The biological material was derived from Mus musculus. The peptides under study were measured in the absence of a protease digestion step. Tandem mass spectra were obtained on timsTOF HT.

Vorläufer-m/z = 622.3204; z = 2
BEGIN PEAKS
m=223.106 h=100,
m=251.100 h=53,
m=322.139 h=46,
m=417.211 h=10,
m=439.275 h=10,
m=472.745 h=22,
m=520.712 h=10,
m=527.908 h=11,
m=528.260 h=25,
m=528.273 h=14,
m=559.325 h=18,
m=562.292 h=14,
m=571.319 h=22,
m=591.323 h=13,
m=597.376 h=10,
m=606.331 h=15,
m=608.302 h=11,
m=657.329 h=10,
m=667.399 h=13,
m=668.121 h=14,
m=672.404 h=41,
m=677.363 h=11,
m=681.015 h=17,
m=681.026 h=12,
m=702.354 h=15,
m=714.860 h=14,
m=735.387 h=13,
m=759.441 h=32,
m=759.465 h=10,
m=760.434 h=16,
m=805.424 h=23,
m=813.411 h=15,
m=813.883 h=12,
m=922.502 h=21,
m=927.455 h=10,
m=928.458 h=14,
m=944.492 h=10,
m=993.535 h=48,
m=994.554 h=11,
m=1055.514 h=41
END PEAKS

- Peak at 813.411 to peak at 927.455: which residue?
  Difference 114.044, in line with asparagine (N) (residue mass 114.043).

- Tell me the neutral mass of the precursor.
  It comes to 1242.626 Da, via (m/z − 1.00728) × 2.

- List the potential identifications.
  SYAYSLKNQIG
Assignment confidence: secure

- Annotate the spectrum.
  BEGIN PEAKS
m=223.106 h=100 [a2],
m=251.100 h=53 [b2],
m=322.139 h=46 [b3],
m=417.211 h=10 [unassigned],
m=439.275 h=10 [unassigned],
m=472.745 h=22 [unassigned],
m=520.712 h=10 [unassigned],
m=527.908 h=11 [unassigned],
m=528.260 h=25 [b9^2+],
m=528.273 h=14 [unassigned],
m=559.325 h=18 [y5],
m=562.292 h=14 [unassigned],
m=571.319 h=22 [unassigned],
m=591.323 h=13 [unassigned],
m=597.376 h=10 [unassigned],
m=606.331 h=15 [unassigned],
m=608.302 h=11 [unassigned],
m=657.329 h=10 [unassigned],
m=667.399 h=13 [unassigned],
m=668.121 h=14 [unassigned],
m=672.404 h=41 [y6],
m=677.363 h=11 [unassigned],
m=681.015 h=17 [unassigned],
m=681.026 h=12 [unassigned],
m=702.354 h=15 [unassigned],
m=714.860 h=14 [unassigned],
m=735.387 h=13 [unassigned],
m=759.441 h=32 [y7],
m=759.465 h=10 [unassigned],
m=760.434 h=16 [unassigned],
m=805.424 h=23 [unassigned],
m=813.411 h=15 [b7],
m=813.883 h=12 [unassigned],
m=922.502 h=21 [y8],
m=927.455 h=10 [b8],
m=928.458 h=14 [unassigned],
m=944.492 h=10 [unassigned],
m=993.535 h=48 [y9],
m=994.554 h=11 [unassigned],
m=1055.514 h=41 [b9]
END PEAKS

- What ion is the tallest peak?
  The annotation at m/z 223.106 is a2, which stands for the first 2 residues (SY), charge 1+, minus CO.

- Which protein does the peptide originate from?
  Endoplasmic reticulum chaperone BiP (Hspa5, P20029), residues 568 to 578.